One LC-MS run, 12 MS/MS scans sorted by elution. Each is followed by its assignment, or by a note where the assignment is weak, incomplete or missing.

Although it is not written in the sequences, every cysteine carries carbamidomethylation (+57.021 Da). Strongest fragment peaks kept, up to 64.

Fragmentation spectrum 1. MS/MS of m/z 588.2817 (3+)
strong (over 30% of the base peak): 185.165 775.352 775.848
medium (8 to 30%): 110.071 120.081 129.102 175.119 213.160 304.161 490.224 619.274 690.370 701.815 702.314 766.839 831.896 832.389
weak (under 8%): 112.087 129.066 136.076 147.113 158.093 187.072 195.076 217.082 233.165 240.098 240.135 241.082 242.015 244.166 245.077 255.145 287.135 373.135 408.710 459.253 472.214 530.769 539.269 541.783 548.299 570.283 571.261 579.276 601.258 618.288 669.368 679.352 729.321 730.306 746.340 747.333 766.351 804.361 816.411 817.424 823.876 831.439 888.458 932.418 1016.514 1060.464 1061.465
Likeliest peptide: VLFGREEGQQQ[Deamidated]GEER
Posterior probability: 60%
Not ruled out: VLFGREEGQQ[Deamidated]QGEER (40%)
Neutral mass: 1761.823 Da
Ions assigned for the leading candidate: 775.848 y13++, 185.165 a2, 832.389 y14++, 120.081 imm F, 490.224 y4, 175.119 y1, 213.160 b2, 702.314 y12++, 304.161 y2, 766.839 y13-H2O++, 619.274 y5, 932.418 y8, 747.333 y6, 601.258 y5-H2O, 823.876 y14-NH3++, 730.306 y6-NH3, 1061.465 y9, 888.458 b8, 112.087 imm R-NH3, 1016.514 b9, 729.321 y6-H2O, 287.135 y2-NH3, 831.439 b7, 158.093 y1-NH3, 187.072 internal-EG, 472.214 y4-H2O

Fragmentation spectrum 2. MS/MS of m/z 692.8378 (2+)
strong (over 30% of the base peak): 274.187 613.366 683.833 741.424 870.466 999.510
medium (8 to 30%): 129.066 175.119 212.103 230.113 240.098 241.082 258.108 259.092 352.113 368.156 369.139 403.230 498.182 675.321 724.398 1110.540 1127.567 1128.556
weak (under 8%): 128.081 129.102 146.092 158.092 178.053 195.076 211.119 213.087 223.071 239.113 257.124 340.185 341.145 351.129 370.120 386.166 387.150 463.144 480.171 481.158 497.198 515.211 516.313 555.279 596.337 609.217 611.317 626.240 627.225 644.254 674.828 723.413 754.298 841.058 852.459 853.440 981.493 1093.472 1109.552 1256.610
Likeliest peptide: QQ[Deamidated]QEEQPLEVR
Posterior probability: 85%
Not ruled out: QQQ[Deamidated]EEQPLEVR (10%)
Molecular formula: C57H93N17O23
Intensity explained: 81%
Neutral mass: 1383.661 Da
Ions assigned for the leading candidate: 613.366 y5, 683.833 precursor-H2O++, 870.466 y7, 741.424 y6, 999.510 y8, 274.187 y2, 369.139 b3-NH3, 240.098 b2-H2O, 1127.567 y9, 241.082 b2-NH3, 258.108 b2, 175.119 y1, 498.182 b4-NH3, 403.230 y3, 1110.540 y9-NH3, 724.398 y6-NH3, 230.113 a2, 259.092 internal-EE, 368.156 b3-H2O, 754.298 b6-H2O, 497.198 b4-H2O, 723.413 y6-H2O, 1093.472 b9-H2O, 981.493 y8-H2O, 387.150 internal-Q[Deamidated]QE, 626.240 b5-H2O, 386.166 b3, 852.459 y7-H2O, 1256.610 y10, 627.225 b5-NH3, 555.279 y9-H2O++, 596.337 y5-NH3, 516.313 y4, 340.185 internal-PLE, 1109.552 y9-H2O, 853.440 y7-NH3, 515.211 b4, 644.254 b5, 158.092 y1-NH3

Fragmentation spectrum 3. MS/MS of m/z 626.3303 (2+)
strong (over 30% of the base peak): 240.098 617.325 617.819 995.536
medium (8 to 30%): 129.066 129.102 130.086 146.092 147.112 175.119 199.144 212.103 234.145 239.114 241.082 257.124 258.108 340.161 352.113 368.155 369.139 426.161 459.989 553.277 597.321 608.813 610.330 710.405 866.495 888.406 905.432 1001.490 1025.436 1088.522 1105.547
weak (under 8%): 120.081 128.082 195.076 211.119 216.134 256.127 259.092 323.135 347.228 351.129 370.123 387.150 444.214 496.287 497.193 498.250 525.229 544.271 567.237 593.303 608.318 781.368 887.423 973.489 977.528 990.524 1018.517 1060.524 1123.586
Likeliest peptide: QQEGVIVELSK plus a sodium ion in place of a proton (+21.982 Da), site not determined
Posterior probability: 45%
Not ruled out: QQEGVIVEISK and a sodium ion in place of a proton (+21.982 Da), position not fixed by the fragments (45%)
Neutral mass: 1250.646 Da
Ions assigned for the leading candidate: 617.325 precursor-H2O++, 617.819 precursor-NH3++, 995.536 y9, 240.098 b2-NH3, 234.145 y2, 368.155 b3-H2O, 147.112 y1, 866.495 y8, 905.432 b8, 888.406 b8-NH3, 710.405 y6, 129.102 y1-H2O, 130.086 y1-NH3, 258.108 internal-QE, 239.114 b2-H2O, 369.139 b3-NH3, 257.124 b2, 1001.490 b9-NH3, 1088.522 b10-NH3, 1105.547 b10, 597.321 y5, 426.161 b4-NH3, 1123.586 y10, 347.228 y3, 990.524 a9, 1018.517 b9, 977.528 y9-H2O, 498.250 y4, 525.229 b5-NH3, 216.134 y2-H2O, 887.423 b8-H2O

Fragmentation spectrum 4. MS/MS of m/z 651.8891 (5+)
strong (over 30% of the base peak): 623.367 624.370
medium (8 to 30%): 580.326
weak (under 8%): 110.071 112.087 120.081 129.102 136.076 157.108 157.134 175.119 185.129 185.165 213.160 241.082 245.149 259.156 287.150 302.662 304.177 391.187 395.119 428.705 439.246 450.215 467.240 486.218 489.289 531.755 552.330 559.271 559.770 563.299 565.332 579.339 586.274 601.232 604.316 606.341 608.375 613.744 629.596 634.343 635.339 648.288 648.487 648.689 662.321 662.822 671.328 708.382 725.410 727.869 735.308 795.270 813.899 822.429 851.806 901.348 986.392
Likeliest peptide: LVFCPQQAEDDKCGDIGISIDHDDGTRR and a potassium ion in place of a proton (+37.956 Da), position not fixed by the fragments
Posterior probability: 40%
Neutral mass: 3254.409 Da
Ions assigned: 671.328 y12++, 586.274 y10++, 428.705 y7++, 185.165 a2, 302.662 y5++, 157.108 y1-H2O, 245.149 y4++, 175.119 y1, 120.081 imm F, 213.160 b2, 604.316 y5, 648.689 precursor-NH3^5 isotope, 489.289 y4, 648.487 precursor-NH3^5, 727.869 y13++, 901.348 b15++, 986.392 b17++, 662.822 y12-NH3++, 648.288 precursor-H2O^5, 110.071 imm H, 112.087 imm R-NH3, 662.321 y12-H2O++, 735.308 b12++, 813.899 y15++, 391.187 y10+++, 486.218 y8++

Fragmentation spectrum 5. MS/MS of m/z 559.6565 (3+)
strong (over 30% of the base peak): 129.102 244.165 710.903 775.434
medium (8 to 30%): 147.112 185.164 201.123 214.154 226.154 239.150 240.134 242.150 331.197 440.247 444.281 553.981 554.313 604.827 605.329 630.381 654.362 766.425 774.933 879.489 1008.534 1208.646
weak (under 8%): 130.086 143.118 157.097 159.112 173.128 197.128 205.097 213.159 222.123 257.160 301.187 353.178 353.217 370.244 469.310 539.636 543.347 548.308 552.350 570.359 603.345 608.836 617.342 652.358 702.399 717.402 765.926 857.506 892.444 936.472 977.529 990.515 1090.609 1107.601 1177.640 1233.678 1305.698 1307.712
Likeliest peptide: KQIVTVEGGLSVISPK + a sodium ion in place of a proton (+21.982 Da) (site open)
Posterior probability: 90%
Neutral mass: 1675.948 Da
Ions assigned: 129.102 y1-H2O, 244.165 y2, 710.903 y14++, 775.434 y15++ isotope, 331.197 y3, 774.933 y15++, 554.313 precursor-NH3+++ isotope, 553.981 precursor-NH3+++, 240.134 b2-NH3, 654.362 y13++, 630.381 y6, 1008.534 y10, 766.425 y15-NH3++, 147.112 y1, 226.154 b4-H2O++, 239.150 b2-H2O, 1208.646 y12, 214.154 internal-QI-CO, 444.281 y4, 605.329 y12++ isotope, 242.150 internal-QI, 185.164 internal-IV-CO, 604.827 y12++, 201.123 internal-VT, 765.926 b15++, 1307.712 y13, 570.359 b5, 213.159 internal-IV, 257.160 b2, 617.342 b12++, 1107.601 y11, 130.086 y1-NH3, 370.244 b3, 173.128 internal-VT-CO, 469.310 b4, 608.836 b12-NH3++, 543.347 y5, 717.402 b14++, 157.097 y3-H2O++, 990.515 y10-H2O, 552.350 b5-H2O, 857.506 y9, 353.217 b3-NH3, 1233.678 b12

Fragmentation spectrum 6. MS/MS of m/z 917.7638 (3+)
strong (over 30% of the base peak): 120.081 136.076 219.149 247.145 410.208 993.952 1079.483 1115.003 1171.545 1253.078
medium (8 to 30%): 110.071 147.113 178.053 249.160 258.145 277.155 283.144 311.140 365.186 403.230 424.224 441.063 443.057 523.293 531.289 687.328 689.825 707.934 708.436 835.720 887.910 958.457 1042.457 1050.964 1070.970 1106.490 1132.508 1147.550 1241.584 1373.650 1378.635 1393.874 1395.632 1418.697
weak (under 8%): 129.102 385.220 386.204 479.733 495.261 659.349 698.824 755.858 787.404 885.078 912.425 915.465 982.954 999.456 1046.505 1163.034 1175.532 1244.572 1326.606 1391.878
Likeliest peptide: VFYLAGNPDIEHPETMQQQQQQK + a sodium ion in place of a proton (+21.982 Da) (site open)
Posterior probability: 90%
Neutral mass: 2750.270 Da
Ions assigned: 247.145 b2, 219.149 a2, 1115.003 y19++, 410.208 b3, 136.076 imm Y, 120.081 imm F, 1079.483 y18++, 993.952 y16++, 1253.078 y21++, 1171.545 y20++, 1373.650 y11, 687.328 y11++, 1378.635 b12, 110.071 imm H, 249.160 internal-YL-CO, 1241.584 b11, 277.155 internal-YL, 835.720 y21+++, 1147.550 y9, 311.140 internal-FY, 283.144 internal-FY-CO, 1050.964 y17++, 1106.490 y19-NH3++, 1070.970 y18-NH3++, 523.293 b4, 1042.457 y17-NH3++, 531.289 y4, 424.224 internal-FYL, 258.145 y2-NH3, 403.230 y3, 887.910 y14++, 147.113 y1, 689.825 b12++, 1244.572 y21-NH3++, 787.404 y6, 915.465 y7, 385.220 y3-H2O, 1046.505 y8, 982.954 b17++, 1163.034 y20-NH3++, 755.858 y12++, 129.102 y1-H2O, 386.204 y3-NH3, 659.349 y5, 1326.606 y22++, 495.261 internal-FYLA

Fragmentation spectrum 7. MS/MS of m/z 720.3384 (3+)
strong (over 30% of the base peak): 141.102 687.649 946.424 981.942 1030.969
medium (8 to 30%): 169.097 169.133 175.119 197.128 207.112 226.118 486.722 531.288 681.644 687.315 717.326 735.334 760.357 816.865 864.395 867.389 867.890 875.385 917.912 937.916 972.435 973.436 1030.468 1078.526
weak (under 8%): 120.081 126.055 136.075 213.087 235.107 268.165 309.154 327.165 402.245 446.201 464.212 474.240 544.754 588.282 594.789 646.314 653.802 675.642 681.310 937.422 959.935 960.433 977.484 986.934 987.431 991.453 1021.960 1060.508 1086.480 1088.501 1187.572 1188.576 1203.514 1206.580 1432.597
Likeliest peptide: unassigned
Neutral mass: 2157.993 Da

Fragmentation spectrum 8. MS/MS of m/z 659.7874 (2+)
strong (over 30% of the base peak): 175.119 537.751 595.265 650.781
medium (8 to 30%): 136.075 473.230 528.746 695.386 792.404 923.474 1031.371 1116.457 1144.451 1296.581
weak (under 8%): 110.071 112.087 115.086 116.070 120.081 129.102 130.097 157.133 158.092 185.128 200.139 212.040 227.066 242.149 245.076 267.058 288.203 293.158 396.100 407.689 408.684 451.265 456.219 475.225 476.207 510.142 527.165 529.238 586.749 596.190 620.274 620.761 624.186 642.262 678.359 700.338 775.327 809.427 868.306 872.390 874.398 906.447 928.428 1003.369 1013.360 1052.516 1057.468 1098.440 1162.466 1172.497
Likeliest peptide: EDENNPFYLR, carrying a sodium ion in place of a proton (+21.982 Da) at an undetermined site
Posterior probability: 90%
Neutral mass: 1317.560 Da
Ions assigned: 650.781 precursor-H2O++, 175.119 y1, 595.265 y9++, 1116.457 a9, 695.386 y5, 1144.451 b9, 1031.371 b8, 136.075 imm Y, 923.474 y7, 792.404 y6-NH3, 624.186 b5, 158.092 y1-NH3, 396.100 b3, 1052.516 y8, 120.081 imm F, 1003.369 a8, 809.427 y6, 288.203 y2, 112.087 imm R-NH3, 596.190 a5, 586.749 y9-NH3++, 868.306 b7, 1172.497 y9-NH3, 451.265 y3, 510.142 b4, 267.058 b2, 1013.360 b8-H2O, 906.447 y7-NH3, 678.359 y5-NH3

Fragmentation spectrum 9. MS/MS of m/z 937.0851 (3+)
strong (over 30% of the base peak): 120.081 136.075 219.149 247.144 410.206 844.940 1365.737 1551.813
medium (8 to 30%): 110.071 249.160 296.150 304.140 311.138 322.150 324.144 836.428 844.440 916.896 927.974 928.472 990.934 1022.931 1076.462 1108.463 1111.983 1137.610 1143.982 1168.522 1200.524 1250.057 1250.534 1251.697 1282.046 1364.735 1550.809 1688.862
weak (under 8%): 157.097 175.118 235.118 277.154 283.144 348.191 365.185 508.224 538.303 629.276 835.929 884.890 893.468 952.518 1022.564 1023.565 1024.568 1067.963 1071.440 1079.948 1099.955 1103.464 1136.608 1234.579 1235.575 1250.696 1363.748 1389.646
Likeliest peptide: VFYLAGNPDIEYPETM[Oxidation]QQQQQQK plus a calcium ion in place of two protons (+37.947 Da), site not determined
Posterior probability: 40%
Neutral mass: 2808.233 Da
Ions assigned: 247.144 b2, 219.149 a2, 120.081 imm F, 136.075 imm Y, 410.206 b3, 1108.463 y18++, 1022.931 y16++, 1143.982 y19++, 1111.983 y19-CH4SO++, 1076.462 y18-CH4SO++, 844.440 b8-H2O, 1200.524 y20++, 990.934 y16-CH4SO++, 1250.057 y21-CH4SO++, 1168.522 y20-CH4SO++, 1282.046 y21++, 916.896 y14++, 1079.948 y17++, 884.890 y14-CH4SO++, 1099.955 y18-NH3++, 1389.646 y11, 348.191 internal-YLA, 1071.440 y17-NH3++

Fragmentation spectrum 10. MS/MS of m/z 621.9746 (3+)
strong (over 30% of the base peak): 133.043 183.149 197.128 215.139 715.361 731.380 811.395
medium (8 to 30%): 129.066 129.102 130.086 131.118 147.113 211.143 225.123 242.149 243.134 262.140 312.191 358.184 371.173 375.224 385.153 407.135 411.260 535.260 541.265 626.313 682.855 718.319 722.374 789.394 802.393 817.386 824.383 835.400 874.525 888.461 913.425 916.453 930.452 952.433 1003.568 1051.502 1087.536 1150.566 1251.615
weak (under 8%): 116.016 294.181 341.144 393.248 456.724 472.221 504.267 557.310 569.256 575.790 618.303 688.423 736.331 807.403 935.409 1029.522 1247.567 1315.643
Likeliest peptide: not identified
Neutral mass: 1862.902 Da

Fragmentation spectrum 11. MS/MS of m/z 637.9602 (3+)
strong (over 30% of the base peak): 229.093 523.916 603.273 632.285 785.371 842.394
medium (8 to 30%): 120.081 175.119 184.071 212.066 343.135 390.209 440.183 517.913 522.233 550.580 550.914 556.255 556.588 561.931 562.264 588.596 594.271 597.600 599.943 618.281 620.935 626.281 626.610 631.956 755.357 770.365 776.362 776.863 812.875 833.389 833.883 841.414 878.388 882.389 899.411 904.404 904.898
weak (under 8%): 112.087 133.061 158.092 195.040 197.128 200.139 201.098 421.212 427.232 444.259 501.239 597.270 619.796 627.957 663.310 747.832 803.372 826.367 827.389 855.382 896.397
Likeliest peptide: not identified
Neutral mass: 1910.859 Da

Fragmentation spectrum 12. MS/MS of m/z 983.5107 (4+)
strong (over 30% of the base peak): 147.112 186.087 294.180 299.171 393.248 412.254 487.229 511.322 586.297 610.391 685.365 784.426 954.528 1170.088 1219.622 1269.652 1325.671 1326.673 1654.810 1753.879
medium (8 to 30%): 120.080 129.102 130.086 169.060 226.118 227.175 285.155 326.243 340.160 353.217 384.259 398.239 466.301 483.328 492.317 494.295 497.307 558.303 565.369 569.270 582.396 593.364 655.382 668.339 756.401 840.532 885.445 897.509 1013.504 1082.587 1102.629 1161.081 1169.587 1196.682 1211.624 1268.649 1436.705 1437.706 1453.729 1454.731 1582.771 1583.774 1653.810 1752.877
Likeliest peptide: LRQNIGQNSSPDIYN[Deamidated]PQAGSITTATSLDFPALWLLK
Posterior probability: 15%
Not ruled out: LRQN[Deamidated]IGQNSSPDIYNPQAGSITTATSLDFPALWLLK (10%); LRQNIGQN[Deamidated]SSPDIYNPQAGSITTATSLDFPALWLLK (10%); LRQNIGQNSSPDIYNPQ[Deamidated]AGSITTATSLDFPALWLLK (5%)
Neutral mass: 3930.014 Da
Ions assigned for the leading candidate: 1170.088 b22-NH3++, 412.254 y7-NH3++, 147.112 y1, 1653.810 y31++, 1169.587 b22-H2O++, 120.080 imm F, 840.532 y7, 129.102 y1-H2O, 130.086 y1-NH3, 1102.629 y9

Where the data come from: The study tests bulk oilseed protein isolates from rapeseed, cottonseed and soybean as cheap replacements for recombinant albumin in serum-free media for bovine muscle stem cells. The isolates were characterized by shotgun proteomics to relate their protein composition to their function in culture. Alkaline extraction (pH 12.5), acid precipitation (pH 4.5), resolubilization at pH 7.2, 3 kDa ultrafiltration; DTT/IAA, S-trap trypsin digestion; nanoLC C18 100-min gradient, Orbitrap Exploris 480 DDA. Conditions of this sample: organism: Glycine max; material: soybean protein isolate; extract: alkaline extraction, acid precipitation, soluble at pH 7.2, ultrafiltration 3 kDa. Proteins were subjected to digestion with trypsin. Run on Orbitrap Exploris 480, fragmented with HCD.